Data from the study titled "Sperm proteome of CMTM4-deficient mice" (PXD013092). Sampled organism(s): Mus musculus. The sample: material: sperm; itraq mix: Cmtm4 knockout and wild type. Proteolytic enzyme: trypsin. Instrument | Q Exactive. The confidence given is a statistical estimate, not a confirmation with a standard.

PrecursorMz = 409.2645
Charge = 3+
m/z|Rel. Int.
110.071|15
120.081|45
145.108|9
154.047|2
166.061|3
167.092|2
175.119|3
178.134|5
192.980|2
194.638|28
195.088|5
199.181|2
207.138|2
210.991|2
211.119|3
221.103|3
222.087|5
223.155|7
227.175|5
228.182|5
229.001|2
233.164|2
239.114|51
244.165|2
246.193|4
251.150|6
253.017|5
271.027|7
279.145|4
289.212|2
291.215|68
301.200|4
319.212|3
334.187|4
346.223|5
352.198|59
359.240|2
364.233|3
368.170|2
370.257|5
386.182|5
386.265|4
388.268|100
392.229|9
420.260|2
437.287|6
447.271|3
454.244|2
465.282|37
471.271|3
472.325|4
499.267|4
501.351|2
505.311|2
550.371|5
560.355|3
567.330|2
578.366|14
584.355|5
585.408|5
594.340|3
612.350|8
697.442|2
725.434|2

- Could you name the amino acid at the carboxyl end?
  Lysine, K.

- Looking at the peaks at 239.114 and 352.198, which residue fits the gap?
  The gap equals 113.084 and corresponds to leucine or isoleucine (L/I), which has a residue mass of 113.084.

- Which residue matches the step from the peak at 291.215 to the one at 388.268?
  The difference is 97.053, which corresponds to proline (P), residue mass 97.053.

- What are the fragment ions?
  {"y1": 291.215, "y2": 388.268, "y2++": 194.638, "y3": 501.351, "b2": 239.114, "b3": 352.198, "b4": 465.282, "b5": 578.366, "b6": 725.434, "y2-H2O": 370.257, "b2-H2O": 221.103, "b3-H2O": 334.187, "b4-H2O": 447.271, "b5-H2O": 560.355, "a2": 211.119, "a4": 437.287, "a5": 550.371, "a6": 697.442, "int(IL-CO)": 199.181, "int(HI-CO)": 223.155, "int(IL)": 227.175, "int(HI)": 251.150, "int(HIL)": 364.233, "H immonium": 110.071, "F immonium": 120.081, "tag ion": 145.108}

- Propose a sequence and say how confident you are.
  - THILLFLPK[iTRAQ4plex] (firm)